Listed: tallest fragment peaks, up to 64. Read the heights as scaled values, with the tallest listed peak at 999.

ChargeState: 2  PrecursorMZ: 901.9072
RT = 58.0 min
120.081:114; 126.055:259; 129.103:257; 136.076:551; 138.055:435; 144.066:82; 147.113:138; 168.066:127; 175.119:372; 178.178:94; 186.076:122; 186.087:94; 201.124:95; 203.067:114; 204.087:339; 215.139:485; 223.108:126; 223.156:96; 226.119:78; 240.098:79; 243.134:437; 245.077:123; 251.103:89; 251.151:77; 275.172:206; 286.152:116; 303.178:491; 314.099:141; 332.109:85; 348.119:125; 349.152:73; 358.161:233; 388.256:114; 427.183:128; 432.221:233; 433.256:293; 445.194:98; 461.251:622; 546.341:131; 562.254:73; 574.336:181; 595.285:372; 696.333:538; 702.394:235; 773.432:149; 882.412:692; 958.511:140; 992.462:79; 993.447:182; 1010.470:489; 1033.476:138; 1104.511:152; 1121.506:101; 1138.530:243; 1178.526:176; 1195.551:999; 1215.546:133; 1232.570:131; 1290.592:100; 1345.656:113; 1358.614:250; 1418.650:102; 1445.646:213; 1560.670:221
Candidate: LEDSYGQQWTYEQR (very strong)
Precursor error: +5.0 ppm; Bond coverage: 12 of 13; Observed mass: 1801.800 Da; Order taken from the database: L1-E2
Ion assignments:
  175.119 y1
  303.178 y2
  432.221 y3
  595.285 y4
  696.333 y5
  882.412 y6
  1010.470 y7
  1138.530 y8
  1195.551 y9
  1358.614 y10
  1445.646 y11
  1560.670 y12
  243.134 b2
  358.161 b3
  445.194 b4
  286.152 y2-NH3
  992.462 y7-H2O
  993.447 y7-NH3
  1121.506 y8-NH3
  1178.526 y9-NH3
  427.183 b4-H2O
  215.139 a2
  186.087 internal-GQ
  203.067 internal-DS
  223.108 internal-SY-CO
  245.077 internal-ED
  251.103 internal-SY
  314.099 internal-EDS-H2O
  332.109 internal-EDS
  349.152 internal-YGQ
  136.076 Y immonium

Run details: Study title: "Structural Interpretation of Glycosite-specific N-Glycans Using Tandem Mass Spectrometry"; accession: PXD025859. The study develops StrucGP, an algorithm for interpreting site-specific N-glycan structures on intact glycopeptides from tandem mass spectra. Intact glycopeptides from mouse brain, Drosophila cells and a mixture of four standard glycoproteins were analysed, using different combinations of desalting and enrichment columns and exoglycosidase digestions (sialidase, fucosidase, hexosaminidase, galactosidase) to validate the structure assignments. Sample details: organism: Mus musculus; material: brain; treatment: sialidase. Digestion protease: trypsin. Peptides were fragmented with HCD and the spectra were recorded on Orbitrap Fusion Lumos.